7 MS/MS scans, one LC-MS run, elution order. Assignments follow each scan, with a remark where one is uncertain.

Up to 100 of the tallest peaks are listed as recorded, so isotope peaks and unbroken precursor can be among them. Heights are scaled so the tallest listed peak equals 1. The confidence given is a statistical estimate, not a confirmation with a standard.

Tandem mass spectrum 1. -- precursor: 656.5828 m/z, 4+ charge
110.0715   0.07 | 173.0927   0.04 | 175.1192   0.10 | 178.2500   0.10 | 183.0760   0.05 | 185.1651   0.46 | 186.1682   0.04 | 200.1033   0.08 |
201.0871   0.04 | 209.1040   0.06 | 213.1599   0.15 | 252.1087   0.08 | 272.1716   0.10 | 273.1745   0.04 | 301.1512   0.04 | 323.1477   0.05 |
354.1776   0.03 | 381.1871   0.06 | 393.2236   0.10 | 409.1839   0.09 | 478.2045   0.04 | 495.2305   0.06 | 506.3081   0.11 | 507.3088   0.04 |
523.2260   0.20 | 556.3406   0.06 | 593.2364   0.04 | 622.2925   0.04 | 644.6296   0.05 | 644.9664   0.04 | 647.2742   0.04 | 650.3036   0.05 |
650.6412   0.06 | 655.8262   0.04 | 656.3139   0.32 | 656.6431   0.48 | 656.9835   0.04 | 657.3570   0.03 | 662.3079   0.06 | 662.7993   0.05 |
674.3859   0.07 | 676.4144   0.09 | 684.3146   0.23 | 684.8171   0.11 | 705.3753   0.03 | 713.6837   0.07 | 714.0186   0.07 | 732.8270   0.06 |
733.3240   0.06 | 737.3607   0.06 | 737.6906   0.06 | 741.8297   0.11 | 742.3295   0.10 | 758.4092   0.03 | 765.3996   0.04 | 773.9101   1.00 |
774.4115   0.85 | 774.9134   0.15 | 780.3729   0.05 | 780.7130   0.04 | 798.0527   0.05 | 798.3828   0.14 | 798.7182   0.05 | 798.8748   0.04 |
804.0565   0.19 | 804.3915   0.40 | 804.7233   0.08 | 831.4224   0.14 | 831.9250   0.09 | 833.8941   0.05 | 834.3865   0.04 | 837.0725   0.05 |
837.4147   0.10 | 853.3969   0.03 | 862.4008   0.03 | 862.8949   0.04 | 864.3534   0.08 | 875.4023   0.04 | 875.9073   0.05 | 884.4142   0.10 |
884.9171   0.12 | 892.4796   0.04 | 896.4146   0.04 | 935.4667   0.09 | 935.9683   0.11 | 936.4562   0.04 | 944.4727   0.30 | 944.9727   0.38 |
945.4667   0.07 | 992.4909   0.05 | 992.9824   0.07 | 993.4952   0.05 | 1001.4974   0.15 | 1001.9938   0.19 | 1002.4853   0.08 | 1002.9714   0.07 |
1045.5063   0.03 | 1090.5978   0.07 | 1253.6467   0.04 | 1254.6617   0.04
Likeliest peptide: LVAEAHNPEN[+0.9840]HRYPTSEGLLAFR via the M+1 peak
Est. probability: 90%
Intensity explained: 61%
Order not fixed by the main ion series: P8-E9, P14-T15, S16-E17, G18-L19, A21-F22
Assigned peaks: 110.0715 -> H immonium, 173.0927 -> internal-AE-CO, 175.1192 -> y1, 183.0760 -> internal-AE-H2O, 185.1651 -> a2, 186.1682 -> a2+i, 201.0871 -> internal-AE, 209.1040 -> internal-AH, 213.1599 -> b2, 252.1087 -> internal-HN, 323.1477 -> internal-AHN, 393.2236 -> y3, 409.1839 -> internal-AEAH, 478.2045 -> internal-HNPE, 506.3081 -> y4, 507.3088 -> y4+i, 676.4144 -> y6, 705.3753 -> y12^2, 713.6837 -> y18^3, 714.0186 -> y18^3+i, 737.3607 -> y19^3, 737.6906 -> y19^3+i, 765.3996 -> y13-NH3^2, 773.9101 -> y13^2, 774.4115 -> y13^2+i, 774.9134 -> y13^2+2i, 780.3729 -> y20^3, 780.7130 -> y20^3+i, 804.0565 -> y21^3, 804.3915 -> y21^3+i, 804.7233 -> y21^3+2i, 831.4224 -> y14^2, 831.9250 -> y14^2+i, 837.0725 -> y22^3, 892.4796 -> y8, 935.4667 -> y16-H2O^2, 935.9683 -> y16-H2O^2+i, 944.4727 -> y16^2, 944.9727 -> y16^2+i, 945.4667 -> y16^2+2i, 992.4909 -> y17-H2O^2, 992.9824 -> y17-NH3^2, 1001.4974 -> y17^2, 1001.9938 -> y17^2+i, 1090.5978 -> y10, 1253.6467 -> y11

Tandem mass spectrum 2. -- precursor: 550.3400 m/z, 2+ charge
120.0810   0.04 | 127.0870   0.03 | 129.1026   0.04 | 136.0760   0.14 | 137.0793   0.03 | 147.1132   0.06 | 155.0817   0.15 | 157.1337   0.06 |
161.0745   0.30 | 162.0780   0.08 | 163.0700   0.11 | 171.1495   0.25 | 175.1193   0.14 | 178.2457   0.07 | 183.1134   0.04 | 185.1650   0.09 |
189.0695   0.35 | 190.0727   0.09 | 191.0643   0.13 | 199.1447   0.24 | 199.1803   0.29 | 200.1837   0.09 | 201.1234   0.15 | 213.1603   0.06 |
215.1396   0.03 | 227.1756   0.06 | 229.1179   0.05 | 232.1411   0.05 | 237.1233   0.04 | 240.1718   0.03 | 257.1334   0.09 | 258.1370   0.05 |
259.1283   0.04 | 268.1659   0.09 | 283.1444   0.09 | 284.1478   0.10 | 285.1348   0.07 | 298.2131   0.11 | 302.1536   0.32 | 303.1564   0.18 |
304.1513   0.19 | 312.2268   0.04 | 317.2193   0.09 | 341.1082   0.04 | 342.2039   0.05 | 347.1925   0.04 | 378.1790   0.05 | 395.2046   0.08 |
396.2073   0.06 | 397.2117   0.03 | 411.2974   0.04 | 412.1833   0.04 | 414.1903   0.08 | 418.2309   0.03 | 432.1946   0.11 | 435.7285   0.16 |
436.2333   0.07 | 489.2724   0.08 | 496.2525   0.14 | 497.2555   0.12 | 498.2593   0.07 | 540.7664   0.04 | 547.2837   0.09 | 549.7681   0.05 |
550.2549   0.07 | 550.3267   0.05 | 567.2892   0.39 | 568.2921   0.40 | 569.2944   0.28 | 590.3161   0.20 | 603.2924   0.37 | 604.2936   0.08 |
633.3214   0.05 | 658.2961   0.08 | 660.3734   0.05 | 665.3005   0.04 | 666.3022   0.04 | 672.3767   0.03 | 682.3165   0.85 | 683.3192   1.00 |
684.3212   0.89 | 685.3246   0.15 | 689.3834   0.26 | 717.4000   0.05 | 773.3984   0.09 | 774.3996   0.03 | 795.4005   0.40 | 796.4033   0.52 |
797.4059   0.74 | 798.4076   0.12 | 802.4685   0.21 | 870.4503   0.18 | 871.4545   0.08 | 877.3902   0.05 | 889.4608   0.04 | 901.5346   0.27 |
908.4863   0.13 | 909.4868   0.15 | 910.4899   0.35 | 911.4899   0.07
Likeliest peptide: VVVLVTGN[+0.9840]GLK
Est. probability: 90%
Intensity explained: 12%
Order not fixed by the main ion series: G7-N8, G9-L10
Assigned peaks: 129.1026 -> y1-H2O, 147.1132 -> y1, 171.1495 -> a2, 199.1447 -> b2, 298.2131 -> b3, 317.2193 -> y3, 411.2974 -> b4, 489.2724 -> y5, 590.3161 -> y6, 689.3834 -> y7, 802.4685 -> y8, 901.5346 -> y9

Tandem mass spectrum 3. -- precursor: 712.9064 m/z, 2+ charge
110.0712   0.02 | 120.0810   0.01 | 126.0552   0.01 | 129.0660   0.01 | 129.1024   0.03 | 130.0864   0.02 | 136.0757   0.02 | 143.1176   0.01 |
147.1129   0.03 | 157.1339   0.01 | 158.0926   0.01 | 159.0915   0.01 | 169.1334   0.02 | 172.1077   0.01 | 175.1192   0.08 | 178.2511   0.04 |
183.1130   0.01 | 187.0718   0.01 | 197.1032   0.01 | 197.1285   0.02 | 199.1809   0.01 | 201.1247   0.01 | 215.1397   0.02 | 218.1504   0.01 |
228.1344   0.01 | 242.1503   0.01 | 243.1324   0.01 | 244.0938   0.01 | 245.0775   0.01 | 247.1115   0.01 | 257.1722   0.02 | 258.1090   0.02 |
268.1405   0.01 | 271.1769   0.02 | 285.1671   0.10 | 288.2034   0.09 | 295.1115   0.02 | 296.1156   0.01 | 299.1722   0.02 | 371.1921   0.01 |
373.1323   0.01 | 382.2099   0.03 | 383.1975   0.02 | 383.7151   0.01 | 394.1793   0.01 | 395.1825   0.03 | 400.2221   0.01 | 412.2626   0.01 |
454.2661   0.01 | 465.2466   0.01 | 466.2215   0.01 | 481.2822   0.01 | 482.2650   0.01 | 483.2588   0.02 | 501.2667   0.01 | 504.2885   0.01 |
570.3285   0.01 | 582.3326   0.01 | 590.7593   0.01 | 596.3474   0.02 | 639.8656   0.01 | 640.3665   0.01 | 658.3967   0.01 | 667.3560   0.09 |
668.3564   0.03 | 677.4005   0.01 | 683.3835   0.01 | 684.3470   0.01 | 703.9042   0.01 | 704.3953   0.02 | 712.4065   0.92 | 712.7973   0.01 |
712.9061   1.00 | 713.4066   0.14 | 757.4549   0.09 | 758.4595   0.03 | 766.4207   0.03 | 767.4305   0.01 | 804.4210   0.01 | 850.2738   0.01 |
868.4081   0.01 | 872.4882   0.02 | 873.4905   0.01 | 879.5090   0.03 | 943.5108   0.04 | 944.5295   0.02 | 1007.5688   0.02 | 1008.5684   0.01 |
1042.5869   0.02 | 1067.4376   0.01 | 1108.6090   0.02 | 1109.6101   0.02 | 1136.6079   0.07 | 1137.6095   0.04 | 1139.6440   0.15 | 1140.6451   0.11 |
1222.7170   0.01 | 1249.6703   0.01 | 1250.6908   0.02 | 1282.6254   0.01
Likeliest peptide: AGRPVADVLQELR via the M+1 peak
Est. probability: 99%
Intensity explained: 83%
Order not fixed by the main ion series: A1-G2
Assigned peaks: 129.0660 -> b2, 158.0926 -> y1-NH3, 169.1334 -> internal-PV-CO, 175.1192 -> y1, 187.0718 -> internal-AD, 197.1285 -> internal-PV, 215.1397 -> internal-EL-CO, 242.1503 -> internal-LQ, 243.1324 -> internal-EL, 257.1722 -> a3, 258.1090 -> internal-QE, 268.1405 -> b3-NH3, 271.1769 -> y2-NH3, 285.1671 -> b3, 288.2034 -> y2, 371.1921 -> internal-LQE, 383.7151 -> b8^2, 400.2221 -> y3-NH3, 481.2822 -> b5, 482.2650 -> internal-PVADV, 504.2885 -> b10^2, 570.3285 -> y10^2, 639.8656 -> y11-NH3^2, 640.3665 -> y11-NH3^2+i, 658.3967 -> y5, 667.3560 -> b7, 668.3564 -> b7+i, 703.9042 -> p-NH3^2, 712.4065 -> p^2, 712.9061 -> p^2+i, 713.4066 -> p^2+2i, 757.4549 -> y6, 758.4595 -> y6+i, 766.4207 -> b8, 767.4305 -> b8+i, 872.4882 -> y7, 873.4905 -> y7+i, 879.5090 -> b9, 943.5108 -> y8, 1007.5688 -> b10, 1008.5684 -> b10+i, 1042.5869 -> y9, 1108.6090 -> a11, 1109.6101 -> a11+i, 1136.6079 -> b11, 1137.6095 -> b11+i, 1139.6440 -> y10, 1140.6451 -> y10+i, 1249.6703 -> b12

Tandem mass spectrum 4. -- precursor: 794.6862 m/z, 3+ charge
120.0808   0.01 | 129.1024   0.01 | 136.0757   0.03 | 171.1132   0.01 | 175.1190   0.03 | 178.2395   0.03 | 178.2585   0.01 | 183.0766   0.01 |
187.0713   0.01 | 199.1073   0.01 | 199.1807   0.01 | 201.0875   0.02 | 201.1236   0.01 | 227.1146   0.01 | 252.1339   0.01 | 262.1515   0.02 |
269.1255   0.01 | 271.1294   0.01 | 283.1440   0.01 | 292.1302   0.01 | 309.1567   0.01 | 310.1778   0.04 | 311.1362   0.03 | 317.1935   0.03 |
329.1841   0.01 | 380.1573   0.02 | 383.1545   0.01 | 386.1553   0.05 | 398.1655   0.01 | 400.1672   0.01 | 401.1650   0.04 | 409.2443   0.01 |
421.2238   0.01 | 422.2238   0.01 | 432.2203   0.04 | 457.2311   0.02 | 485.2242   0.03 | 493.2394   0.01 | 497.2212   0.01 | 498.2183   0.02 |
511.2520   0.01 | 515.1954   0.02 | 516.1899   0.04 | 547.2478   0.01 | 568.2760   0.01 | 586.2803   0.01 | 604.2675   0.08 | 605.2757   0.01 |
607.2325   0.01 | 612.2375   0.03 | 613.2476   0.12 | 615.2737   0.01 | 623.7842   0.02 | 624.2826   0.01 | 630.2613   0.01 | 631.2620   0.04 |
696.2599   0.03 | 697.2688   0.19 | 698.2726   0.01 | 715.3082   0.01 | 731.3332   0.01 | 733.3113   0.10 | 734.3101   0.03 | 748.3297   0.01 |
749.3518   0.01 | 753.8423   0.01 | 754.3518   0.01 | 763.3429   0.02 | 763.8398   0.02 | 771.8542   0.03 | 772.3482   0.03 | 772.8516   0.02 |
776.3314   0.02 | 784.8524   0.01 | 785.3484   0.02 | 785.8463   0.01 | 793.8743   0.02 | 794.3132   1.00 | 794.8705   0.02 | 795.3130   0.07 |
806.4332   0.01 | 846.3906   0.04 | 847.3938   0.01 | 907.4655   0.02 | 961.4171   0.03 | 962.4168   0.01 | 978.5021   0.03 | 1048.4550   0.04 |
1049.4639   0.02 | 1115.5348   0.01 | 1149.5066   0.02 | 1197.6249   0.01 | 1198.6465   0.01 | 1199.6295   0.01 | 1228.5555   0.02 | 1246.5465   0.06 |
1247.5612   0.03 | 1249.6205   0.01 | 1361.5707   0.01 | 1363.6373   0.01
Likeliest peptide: EAQSLGYAEADPTSDIEGDDAAR via the M+1 peak
Est. probability: 99%
Intensity explained: 26%
Order not fixed by the main ion series: E1-A2, Q3-G6, A8-A10
Assigned peaks: 136.0757 -> Y immonium, 175.1190 -> y1, 183.0766 -> b2-H2O, 201.0875 -> b2, 292.1302 -> internal-GYA, 311.1362 -> b3-H2O, 317.1935 -> y3, 329.1841 -> internal-QSL, 398.1655 -> b4-H2O, 401.1650 -> internal-DPTS, 432.2203 -> y4, 511.2520 -> b5-H2O, 547.2478 -> y5, 568.2760 -> b6-H2O, 586.2803 -> b6, 604.2675 -> y6, 605.2757 -> y6+i, 615.2737 -> y12-NH3^2, 623.7842 -> y12^2, 624.2826 -> y12^2+i, 715.3082 -> y7-H2O, 731.3332 -> b7-H2O, 733.3113 -> y7, 734.3101 -> y7+i, 749.3518 -> b7, 846.3906 -> y8, 847.3938 -> y8+i, 961.4171 -> y9, 962.4168 -> y9+i, 1048.4550 -> y10, 1049.4639 -> y10+i, 1149.5066 -> y11, 1228.5555 -> y12-H2O, 1246.5465 -> y12, 1361.5707 -> y13

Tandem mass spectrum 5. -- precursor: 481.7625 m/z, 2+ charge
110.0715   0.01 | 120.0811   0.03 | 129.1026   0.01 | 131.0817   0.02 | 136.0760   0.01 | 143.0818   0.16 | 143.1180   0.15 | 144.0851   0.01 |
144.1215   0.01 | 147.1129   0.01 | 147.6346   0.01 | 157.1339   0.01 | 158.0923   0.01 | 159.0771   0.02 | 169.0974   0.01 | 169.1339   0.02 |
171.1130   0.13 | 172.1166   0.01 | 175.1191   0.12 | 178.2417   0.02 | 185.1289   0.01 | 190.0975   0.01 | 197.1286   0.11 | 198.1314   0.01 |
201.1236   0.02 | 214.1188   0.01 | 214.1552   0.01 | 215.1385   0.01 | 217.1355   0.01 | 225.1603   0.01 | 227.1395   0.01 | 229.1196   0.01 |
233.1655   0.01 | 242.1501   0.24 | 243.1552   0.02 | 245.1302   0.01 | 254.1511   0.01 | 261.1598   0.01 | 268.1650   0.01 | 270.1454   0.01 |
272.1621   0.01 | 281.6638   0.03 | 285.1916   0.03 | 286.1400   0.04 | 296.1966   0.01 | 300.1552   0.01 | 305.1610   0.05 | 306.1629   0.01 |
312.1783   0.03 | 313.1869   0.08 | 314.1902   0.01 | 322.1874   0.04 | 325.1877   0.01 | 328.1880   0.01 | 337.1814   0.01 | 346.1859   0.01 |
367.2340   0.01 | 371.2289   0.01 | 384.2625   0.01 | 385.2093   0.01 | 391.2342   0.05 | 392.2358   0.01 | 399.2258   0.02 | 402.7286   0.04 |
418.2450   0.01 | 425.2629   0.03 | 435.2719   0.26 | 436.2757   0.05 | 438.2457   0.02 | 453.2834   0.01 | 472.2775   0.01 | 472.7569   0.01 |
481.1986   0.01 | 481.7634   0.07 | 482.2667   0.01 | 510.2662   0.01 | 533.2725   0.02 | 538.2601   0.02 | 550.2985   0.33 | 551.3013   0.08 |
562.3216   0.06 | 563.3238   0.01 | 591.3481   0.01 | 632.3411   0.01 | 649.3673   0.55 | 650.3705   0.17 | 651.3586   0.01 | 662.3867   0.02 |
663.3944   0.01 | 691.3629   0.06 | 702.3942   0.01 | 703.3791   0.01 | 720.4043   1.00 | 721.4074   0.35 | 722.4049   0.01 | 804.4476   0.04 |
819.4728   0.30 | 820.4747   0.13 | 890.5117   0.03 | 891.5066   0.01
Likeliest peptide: SALEHIHR
Est. probability: 90%
Intensity explained: 12%
Order not fixed by the main ion series: none
Assigned peaks: 110.0715 -> H immonium, 131.0817 -> a2, 158.0923 -> y1-NH3, 159.0771 -> b2, 175.1191 -> y1, 254.1511 -> b3-H2O, 272.1621 -> b3, 281.6638 -> y4^2, 312.1783 -> y2, 337.1814 -> y5-H2O^2, 346.1859 -> y5^2, 402.7286 -> y6^2, 425.2629 -> y3, 438.2457 -> y7^2, 472.7569 -> p-H2O^2, 481.7634 -> p^2, 482.2667 -> p^2+i, 510.2662 -> a5, 538.2601 -> b5, 562.3216 -> y4, 563.3238 -> y4+i, 691.3629 -> y5, 804.4476 -> y6

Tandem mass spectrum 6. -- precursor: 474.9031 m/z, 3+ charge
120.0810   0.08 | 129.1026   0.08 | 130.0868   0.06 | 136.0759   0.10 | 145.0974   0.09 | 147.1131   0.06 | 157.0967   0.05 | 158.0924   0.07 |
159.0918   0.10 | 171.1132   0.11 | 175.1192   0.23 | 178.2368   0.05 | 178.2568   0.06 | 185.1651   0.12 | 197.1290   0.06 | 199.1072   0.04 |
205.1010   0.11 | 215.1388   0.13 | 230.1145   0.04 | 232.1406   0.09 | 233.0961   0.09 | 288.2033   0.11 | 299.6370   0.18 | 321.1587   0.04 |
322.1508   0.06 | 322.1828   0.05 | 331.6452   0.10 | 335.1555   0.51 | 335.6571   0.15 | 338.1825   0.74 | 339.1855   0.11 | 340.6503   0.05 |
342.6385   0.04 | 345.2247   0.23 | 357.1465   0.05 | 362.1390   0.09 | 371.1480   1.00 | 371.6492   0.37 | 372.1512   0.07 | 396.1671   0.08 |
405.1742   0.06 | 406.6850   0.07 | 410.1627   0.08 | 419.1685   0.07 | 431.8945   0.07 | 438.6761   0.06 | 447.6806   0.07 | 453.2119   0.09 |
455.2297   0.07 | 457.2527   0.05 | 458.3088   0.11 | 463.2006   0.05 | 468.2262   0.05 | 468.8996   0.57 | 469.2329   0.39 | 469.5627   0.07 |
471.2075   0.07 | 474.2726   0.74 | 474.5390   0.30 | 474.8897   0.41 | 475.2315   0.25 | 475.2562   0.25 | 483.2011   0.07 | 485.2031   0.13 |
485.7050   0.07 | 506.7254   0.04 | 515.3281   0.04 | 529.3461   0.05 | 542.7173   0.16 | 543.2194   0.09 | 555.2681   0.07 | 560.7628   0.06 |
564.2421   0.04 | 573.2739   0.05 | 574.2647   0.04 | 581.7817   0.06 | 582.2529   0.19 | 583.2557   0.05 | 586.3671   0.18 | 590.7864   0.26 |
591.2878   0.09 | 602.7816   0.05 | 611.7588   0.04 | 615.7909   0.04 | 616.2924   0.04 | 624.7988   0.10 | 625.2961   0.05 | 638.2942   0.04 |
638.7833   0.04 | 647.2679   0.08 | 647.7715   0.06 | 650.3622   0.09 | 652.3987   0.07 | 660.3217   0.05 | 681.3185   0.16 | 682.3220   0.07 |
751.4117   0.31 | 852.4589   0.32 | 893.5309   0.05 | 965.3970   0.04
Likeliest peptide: ELAAEGVEGAILGR with a calcium ion in place of two protons (+37.947 Da); the site is not settled
Est. probability: 90%
Assigned peaks: 158.0924 -> y1-NH3, 175.1192 -> y1, 215.1388 -> a2, 232.1406 -> y2, 345.2247 -> y3, 458.3088 -> y4, 468.8996 -> p-H2O^3, 469.2329 -> p-H2O^3+i, 469.5627 -> p-H2O^3+2i, 529.3461 -> y5, 555.2681 -> y11^2, 581.7817 -> y12-H2O^2, 586.3671 -> y6, 590.7864 -> y12^2, 591.2878 -> y12^2+i, 965.3970 -> b10

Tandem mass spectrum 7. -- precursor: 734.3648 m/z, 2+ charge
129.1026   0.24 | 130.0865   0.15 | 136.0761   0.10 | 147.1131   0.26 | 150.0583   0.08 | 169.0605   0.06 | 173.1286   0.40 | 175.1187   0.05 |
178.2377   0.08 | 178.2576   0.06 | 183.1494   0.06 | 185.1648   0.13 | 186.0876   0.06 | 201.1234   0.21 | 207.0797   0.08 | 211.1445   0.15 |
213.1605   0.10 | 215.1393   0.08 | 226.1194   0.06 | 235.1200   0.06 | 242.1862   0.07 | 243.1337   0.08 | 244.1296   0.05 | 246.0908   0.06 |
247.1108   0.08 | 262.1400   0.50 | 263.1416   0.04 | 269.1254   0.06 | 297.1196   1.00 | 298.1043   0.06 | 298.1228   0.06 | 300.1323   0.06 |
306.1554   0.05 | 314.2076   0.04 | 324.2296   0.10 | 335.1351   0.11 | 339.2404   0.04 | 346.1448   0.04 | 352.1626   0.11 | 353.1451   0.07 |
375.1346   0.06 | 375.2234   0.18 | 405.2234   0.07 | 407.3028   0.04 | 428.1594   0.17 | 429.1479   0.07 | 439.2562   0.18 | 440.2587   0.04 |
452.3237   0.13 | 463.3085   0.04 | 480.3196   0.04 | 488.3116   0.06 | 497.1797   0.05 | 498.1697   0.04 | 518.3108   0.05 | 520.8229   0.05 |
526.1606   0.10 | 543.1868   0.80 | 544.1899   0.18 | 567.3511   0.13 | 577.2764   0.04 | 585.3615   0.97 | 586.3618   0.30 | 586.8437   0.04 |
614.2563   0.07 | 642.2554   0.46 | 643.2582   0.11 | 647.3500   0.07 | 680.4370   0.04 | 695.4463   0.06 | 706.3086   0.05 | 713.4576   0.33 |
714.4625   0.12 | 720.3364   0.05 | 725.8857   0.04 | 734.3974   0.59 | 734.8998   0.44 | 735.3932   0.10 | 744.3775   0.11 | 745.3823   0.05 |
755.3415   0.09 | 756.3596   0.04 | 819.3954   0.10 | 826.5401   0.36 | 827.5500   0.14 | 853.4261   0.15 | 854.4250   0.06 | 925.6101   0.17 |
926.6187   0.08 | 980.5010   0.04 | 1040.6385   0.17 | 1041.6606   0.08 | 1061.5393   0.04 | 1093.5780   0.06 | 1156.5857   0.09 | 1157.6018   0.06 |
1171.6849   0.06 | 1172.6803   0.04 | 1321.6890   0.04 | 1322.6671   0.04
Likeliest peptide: SILEGDPHAVLEGM
Est. probability: 30%
Assigned peaks: 150.0583 -> y1, 173.1286 -> a2, 201.1234 -> b2, 207.0797 -> y2, 314.2076 -> b3, 853.4261 -> y8, 854.4250 -> y8+i

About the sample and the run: Derived from Moorella thermoacetica ATCC 39073. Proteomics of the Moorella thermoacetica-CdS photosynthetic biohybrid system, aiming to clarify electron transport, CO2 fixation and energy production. Sample conditions: strain: ATCC 39073. Proteolysis: trypsin. Fragmentation: HCD; instrument: Orbitrap Fusion Lumos.